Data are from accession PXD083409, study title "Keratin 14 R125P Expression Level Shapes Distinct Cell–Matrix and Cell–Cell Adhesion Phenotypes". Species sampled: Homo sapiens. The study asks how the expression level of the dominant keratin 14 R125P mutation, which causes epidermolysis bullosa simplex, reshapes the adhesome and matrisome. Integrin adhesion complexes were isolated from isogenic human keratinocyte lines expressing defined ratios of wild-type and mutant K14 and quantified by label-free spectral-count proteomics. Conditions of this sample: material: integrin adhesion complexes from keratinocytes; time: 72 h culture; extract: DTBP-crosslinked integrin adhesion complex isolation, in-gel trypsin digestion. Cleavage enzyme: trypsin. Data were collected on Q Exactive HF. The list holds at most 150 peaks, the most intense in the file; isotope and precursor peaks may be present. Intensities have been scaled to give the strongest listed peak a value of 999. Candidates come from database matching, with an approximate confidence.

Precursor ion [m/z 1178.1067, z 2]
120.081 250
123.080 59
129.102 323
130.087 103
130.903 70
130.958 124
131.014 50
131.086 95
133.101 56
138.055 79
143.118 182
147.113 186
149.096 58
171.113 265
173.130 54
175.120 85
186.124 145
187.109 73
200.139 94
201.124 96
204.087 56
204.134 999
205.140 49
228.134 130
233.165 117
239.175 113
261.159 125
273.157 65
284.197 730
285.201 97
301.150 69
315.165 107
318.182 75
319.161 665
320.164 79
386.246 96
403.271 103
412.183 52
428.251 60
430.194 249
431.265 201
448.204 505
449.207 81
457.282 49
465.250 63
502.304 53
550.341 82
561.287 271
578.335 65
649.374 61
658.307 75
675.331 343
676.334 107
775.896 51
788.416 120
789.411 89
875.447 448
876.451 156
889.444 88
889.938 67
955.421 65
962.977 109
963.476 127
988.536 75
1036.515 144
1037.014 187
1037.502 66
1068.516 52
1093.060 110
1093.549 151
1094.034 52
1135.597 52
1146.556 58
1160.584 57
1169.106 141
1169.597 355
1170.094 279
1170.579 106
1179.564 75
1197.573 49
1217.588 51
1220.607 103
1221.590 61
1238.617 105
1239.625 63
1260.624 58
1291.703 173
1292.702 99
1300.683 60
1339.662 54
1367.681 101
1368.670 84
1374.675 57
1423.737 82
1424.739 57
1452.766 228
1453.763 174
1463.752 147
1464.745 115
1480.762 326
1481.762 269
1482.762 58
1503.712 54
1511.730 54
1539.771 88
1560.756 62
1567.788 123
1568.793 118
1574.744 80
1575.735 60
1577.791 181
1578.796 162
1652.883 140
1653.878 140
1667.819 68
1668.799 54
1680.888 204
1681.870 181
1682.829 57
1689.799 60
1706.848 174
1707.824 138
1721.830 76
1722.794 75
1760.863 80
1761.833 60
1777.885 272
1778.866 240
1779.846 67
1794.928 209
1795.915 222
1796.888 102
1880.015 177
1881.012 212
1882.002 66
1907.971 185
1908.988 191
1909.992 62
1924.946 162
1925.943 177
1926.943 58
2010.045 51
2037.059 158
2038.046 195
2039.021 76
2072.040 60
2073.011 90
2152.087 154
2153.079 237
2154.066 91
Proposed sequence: GLLFFAENGDRFISLNIEDGK (0.99)
Modifications: none
Monoisotopic mass: 2354.1907 Da
Precursor mass error: +3.5 ppm
Share of listed intensity explained: 72%
Backbone bonds with an ion: 18 of 20
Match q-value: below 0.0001
From protein: Laminin subunit alpha-3 (LAMA3, Q16787)
Protein positions: 2633-2653
Organism: Homo sapiens
Order not shown by the fragments: G1-L2, G9-D10
Labelled peaks:
m/z 147.113: y1
m/z 204.134: y2
m/z 319.161: y3
m/z 448.204: y4
m/z 561.287: y5
m/z 675.331: y6
m/z 788.416: y7
m/z 875.447: y8
m/z 988.536: y9
m/z 1135.597: y10
m/z 1291.703: y11
m/z 1463.752: y13
m/z 1577.791: y14
m/z 1706.848: y15
m/z 1777.885: y16
m/z 889.444: y16(2+)
m/z 1924.946: y17
m/z 962.977: y17(2+)
m/z 2072.040: y18
m/z 1036.515: y18(2+)
m/z 1093.060: y19(2+)
m/z 171.113: b2
m/z 284.197: b3
m/z 431.265: b4
m/z 578.335: b5
m/z 649.374: b6
m/z 1220.607: b11
m/z 1367.681: b12
m/z 1480.762: b13
m/z 1567.788: b14
m/z 1680.888: b15
m/z 1794.928: b16
m/z 2037.059: b18
m/z 2152.087: b19
m/z 129.102: y1-H2O
m/z 130.087: y1-NH3
m/z 186.124: y2-H2O
m/z 187.109: y2-NH3
m/z 301.150: y3-H2O
m/z 430.194: y4-H2O
m/z 658.307: y6-NH3
m/z 1560.756: y14-NH3
m/z 1689.799: y15-NH3
m/z 1760.863: y16-NH3
m/z 775.896: b14-NH3(2+)
m/z 143.118: a2
m/z 403.271: a4
m/z 550.341: a5
m/z 1452.766: a13
m/z 1652.883: a15
m/z 1169.106: p-H2O(2+)
m/z 1169.597: p-NH3(2+)
m/z 173.130: int IS-CO
m/z 200.139: int LN-CO
m/z 201.124: int IS
m/z 228.134: int LN
m/z 233.165: int LF-CO
m/z 261.159: int LF
m/z 315.165: int SLN
m/z 428.251: int ISLN
m/z 120.081: imm. F
m/z 205.140: y2 iso1
m/z 285.201: b3 iso1
m/z 320.164: y3 iso1
m/z 449.207: y4 iso1
m/z 676.334: y6 iso1
m/z 876.451: y8 iso1
m/z 889.938: y16(2+) iso1
m/z 963.476: y17(2+) iso1
m/z 1037.014: y18(2+) iso1
m/z 1170.094: p-NH3(2+) iso1
m/z 1292.702: y11 iso1
m/z 1453.763: a13 iso1
m/z 1464.745: y13 iso1
m/z 1481.762: b13 iso1
m/z 1482.762: b13 iso2
m/z 1568.793: b14 iso1
m/z 1578.796: y14 iso1
m/z 1653.878: a15 iso1
m/z 1925.943: y17 iso1
m/z 1926.943: y17 iso2
m/z 2038.046: b18 iso1
m/z 2153.079: b19 iso1
m/z 2154.066: b19 iso2